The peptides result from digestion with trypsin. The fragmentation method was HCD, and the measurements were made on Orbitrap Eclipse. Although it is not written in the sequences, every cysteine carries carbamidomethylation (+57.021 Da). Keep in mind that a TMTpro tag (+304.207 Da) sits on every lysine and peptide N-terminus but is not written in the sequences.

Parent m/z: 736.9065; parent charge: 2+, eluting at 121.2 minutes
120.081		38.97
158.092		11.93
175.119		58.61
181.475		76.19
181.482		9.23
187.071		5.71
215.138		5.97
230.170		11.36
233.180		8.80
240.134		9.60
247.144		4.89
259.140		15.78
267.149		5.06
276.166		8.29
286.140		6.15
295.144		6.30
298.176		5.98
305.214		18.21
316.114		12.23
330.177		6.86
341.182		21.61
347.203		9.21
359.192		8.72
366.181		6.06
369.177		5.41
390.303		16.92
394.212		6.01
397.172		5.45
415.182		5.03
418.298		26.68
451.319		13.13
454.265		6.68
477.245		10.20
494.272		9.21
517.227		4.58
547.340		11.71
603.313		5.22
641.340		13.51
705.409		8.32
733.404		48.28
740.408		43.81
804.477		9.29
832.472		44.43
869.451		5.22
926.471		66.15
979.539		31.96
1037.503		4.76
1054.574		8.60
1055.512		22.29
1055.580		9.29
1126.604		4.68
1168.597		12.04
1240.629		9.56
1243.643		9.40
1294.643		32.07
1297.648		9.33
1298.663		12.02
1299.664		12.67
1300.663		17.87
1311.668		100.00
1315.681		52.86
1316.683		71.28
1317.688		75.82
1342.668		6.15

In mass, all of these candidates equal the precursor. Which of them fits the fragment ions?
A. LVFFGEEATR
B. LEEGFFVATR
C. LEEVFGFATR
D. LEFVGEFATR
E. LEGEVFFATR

The peptide is LEGEVFFATR (E).

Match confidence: 99%
Fragment matches: 120.081 imm F; 158.092 y1-NH3; 175.119 y1; 187.071 internal-EG; 247.144 internal-VF; 259.140 y2-NH3; 267.149 internal-FF-CO; 276.166 y2; 286.140 internal-GEV; 295.144 internal-FF; 305.214 whole tag; 316.114 internal-EGE; 330.177 y3-NH3; 347.203 y3; 366.181 internal-FFA; 390.303 a1; 394.212 internal-VFF; 415.182 internal-EGEV; 418.298 b1; 477.245 y4-NH3; 494.272 y4; 547.340 b2; 641.340 y5; 705.409 a4; 733.404 b4; 740.408 y6; 804.477 a5; 832.472 b5; 869.451 y7; 926.471 y8; 979.539 b6; 1037.503 y9-H2O; 1055.512 y9; 1126.604 b7